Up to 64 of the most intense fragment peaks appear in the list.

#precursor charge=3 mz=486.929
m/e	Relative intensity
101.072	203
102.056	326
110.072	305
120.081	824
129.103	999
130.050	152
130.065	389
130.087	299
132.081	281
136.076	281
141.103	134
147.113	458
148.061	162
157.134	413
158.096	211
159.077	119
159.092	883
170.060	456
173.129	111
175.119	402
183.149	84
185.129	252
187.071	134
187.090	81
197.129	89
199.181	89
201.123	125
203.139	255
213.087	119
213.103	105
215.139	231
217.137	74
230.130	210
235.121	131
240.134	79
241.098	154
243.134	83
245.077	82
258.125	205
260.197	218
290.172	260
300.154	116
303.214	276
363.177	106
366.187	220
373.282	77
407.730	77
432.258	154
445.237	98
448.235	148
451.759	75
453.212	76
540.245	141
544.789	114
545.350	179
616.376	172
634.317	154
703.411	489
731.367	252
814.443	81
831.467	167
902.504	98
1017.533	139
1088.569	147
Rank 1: WAIADAQSAIEKR [99%]
Mods: none; Formula: C64H103N19O20; Calculated mass: 1457.7627 Da; Intensity explained: 32%; Residues the ladder does not order: W1-A2, A9-I10
Peak labels: Imm-W at 159.092, y6 at 703.411, y1 at 175.119, Imm-E at 102.056, y2 at 303.214, a2 at 230.130, b2 at 258.125, Imm-Q at 101.072, y5 at 616.376, y7 at 831.467, y3 at 432.258, b12-17^2 at 634.317, y10 at 1088.569, y9 at 1017.533, int(IAD) at 300.154, y10^2 at 544.789, y8 at 902.504, y7-17 at 814.443, y7-17^2 at 407.730, y8^2 at 451.759

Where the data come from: The sample was prepared from Homo sapiens. Recorded for this sample: material: colon tissue; method: LC-MS/MS, Q Exactive HF. Proteolysis: trypsin. Fragmentation mode: HCD.